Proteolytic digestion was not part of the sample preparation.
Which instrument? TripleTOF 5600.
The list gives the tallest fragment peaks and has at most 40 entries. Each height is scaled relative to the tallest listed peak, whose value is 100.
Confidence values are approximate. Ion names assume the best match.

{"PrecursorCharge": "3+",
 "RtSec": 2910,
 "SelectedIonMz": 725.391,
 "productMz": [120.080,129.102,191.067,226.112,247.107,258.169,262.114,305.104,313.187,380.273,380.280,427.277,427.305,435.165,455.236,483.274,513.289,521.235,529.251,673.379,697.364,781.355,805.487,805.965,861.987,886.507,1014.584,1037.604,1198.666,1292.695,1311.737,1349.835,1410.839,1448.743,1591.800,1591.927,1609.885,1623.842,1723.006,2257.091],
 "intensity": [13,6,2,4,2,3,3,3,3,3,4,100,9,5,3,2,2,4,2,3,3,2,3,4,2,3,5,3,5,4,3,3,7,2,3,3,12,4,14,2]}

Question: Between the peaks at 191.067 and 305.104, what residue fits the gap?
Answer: The interval measures 114.037 and matches asparagine (N), residue mass 114.043.

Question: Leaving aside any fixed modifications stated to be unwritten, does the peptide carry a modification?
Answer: Yes (acetylation on the N-terminus).

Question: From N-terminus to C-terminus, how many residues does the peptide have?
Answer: Number of residues: 19.

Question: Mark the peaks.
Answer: 191.07 y2+, 305.10 y3+, 886.51 b7+, 1014.58 b8+, 1198.67 b10+, 1311.74 b11+, 1410.84 b12+, 1609.89 b14+, 805.49 b14++, 1723.01 b15+, 861.99 b15++, 435.17 y4-NH3+, 1591.93 b14-H2O+, 313.19 internal QAI, 120.08 immonium F

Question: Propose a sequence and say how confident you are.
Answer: (ac)-AFLKLRDQPSLVQAIFNGD (confident, 98%)

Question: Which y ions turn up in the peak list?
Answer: y2 and y3.

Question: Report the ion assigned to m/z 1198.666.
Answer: m/z 1198.666 is due to b10+, that is, the first 10 residues (AFLKLRDQPS), charge 1+.

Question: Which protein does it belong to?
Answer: Serine/threonine-protein phosphatase 6 regulatory ankyrin repeat subunit A (ANKRD28, O15084), residues 2 to 20.

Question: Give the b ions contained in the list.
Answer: b7, b8, b10, b11, b12, b14 and b15.